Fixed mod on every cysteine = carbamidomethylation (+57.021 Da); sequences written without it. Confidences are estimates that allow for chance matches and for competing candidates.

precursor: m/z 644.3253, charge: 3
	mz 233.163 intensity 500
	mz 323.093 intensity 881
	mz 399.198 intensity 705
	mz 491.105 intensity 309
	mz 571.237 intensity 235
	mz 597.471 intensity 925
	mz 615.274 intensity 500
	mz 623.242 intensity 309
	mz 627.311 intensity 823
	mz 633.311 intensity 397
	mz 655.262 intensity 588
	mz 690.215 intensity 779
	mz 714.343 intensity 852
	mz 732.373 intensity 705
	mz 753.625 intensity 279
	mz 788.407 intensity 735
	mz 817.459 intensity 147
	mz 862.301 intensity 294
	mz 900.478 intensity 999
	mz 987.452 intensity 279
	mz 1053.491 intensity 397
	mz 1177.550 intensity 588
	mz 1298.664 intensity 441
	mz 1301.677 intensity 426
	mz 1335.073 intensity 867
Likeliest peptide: IFADWVLVWSVTDHDK (confidence 90%)
Elemental formula: C92H131N21O25 | Monoisotopic mass: 1929.9625 Da | Precursor mass error: -4.4 ppm | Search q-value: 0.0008 | Protein: Saxitoxin and tetrodotoxin-binding protein 1-like (LOC116064680, A0A8C9ZCQ8) | Residues whose order the peaks leave open: I1-W5, L7-V8, W9-S10, T12-D13, H14-K16
Fragment matches: 714.34 -> y6, 399.20 -> y3, 732.37 -> b6, 233.16 -> a2, 615.27 -> y5, 1298.66 -> y11, 633.31 -> b5, 987.45 -> y8

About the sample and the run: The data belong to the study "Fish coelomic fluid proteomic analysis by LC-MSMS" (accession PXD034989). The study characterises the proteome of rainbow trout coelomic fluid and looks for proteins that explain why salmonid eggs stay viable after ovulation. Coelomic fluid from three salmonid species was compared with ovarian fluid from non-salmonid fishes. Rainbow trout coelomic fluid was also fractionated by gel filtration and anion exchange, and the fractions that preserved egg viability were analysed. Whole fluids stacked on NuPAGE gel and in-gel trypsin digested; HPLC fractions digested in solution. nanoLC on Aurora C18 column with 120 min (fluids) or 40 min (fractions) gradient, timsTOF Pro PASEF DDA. Proteolysis was carried out with trypsin. Note that the instrument was timsTOF Pro.